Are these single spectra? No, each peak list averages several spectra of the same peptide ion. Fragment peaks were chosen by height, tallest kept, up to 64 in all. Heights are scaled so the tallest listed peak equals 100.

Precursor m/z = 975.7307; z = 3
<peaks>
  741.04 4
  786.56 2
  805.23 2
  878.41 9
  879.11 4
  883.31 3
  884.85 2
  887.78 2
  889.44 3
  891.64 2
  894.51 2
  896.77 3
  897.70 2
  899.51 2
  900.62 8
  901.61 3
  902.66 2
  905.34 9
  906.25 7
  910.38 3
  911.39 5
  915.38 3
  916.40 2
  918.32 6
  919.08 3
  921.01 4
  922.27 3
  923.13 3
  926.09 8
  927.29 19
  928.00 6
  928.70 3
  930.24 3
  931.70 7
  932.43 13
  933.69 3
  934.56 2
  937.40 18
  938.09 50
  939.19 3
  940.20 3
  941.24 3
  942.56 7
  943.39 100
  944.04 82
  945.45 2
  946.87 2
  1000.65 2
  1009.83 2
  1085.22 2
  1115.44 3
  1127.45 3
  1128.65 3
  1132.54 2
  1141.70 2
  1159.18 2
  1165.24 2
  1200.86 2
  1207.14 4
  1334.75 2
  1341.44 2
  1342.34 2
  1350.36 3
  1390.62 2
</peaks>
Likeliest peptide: KENNNC(+57.02)EENS(+79.97)EQNKQVNGMSSYNK
Confidence in the match: fairly high, 85%
Mods: carbamidomethylation on C6 and phosphorylation on S10 | Calculated monoisotopic mass: 2924.1702 Da | Share of listed intensity explained: 29% | Order taken from the database: K1-E7, E8-N9, S10-K14, Q15-K24
Ion assignments:
<peaks>
  741.04 4 "?"
  786.56 2 "?"
  805.23 2 "?"
  878.41 9 "?"
  879.11 4 "?"
  883.31 3 "?"
  884.85 2 "?"
  887.78 2 "?"
  889.44 3 "b(7)"
  891.64 2 "?"
  894.51 2 "?"
  896.77 3 "?"
  897.70 2 "?"
  899.51 2 "?"
  900.62 8 "?"
  901.61 3 "?"
  902.66 2 "?"
  905.34 9 "y(16)-H3PO4++"
  906.25 7 "?"
  910.38 3 "?"
  911.39 5 "?"
  915.38 3 "?"
  916.40 2 "?"
  918.32 6 "?"
  919.08 3 "?"
  921.01 4 "?"
  922.27 3 "?"
  923.13 3 "?"
  926.09 8 "?"
  927.29 19 "b(23)+++ or y(23)-H2O+++"
  928.00 6 "?"
  928.70 3 "?"
  930.24 3 "?"
  931.70 7 "?"
  932.43 13 "?"
  933.69 3 "?"
  934.56 2 "?"
  937.40 18 "?"
  938.09 50 "?"
  939.19 3 "?"
  940.20 3 "?"
  941.24 3 "?"
  942.56 7 "?"
  943.39 100 "parent-H3PO4+++"
  944.04 82 "?"
  945.45 2 "?"
  946.87 2 "?"
  1000.65 2 "?"
  1009.83 2 "?"
  1085.22 2 "?"
  1115.44 3 "?"
  1127.45 3 "y(10)"
  1128.65 3 "?"
  1132.54 2 "b(9)"
  1141.70 2 "?"
  1159.18 2 "?"
  1165.24 2 "?"
  1200.86 2 "?"
  1207.14 4 "?"
  1334.75 2 "?"
  1341.44 2 "?"
  1342.34 2 "?"
  1350.36 3 "?"
  1390.62 2 "?"
</peaks>

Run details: Sample source (organism): Plasmodium falciparum. For these spectra the fragmentation method was CID. Expect fragment mass errors of up to 0.5 m/z.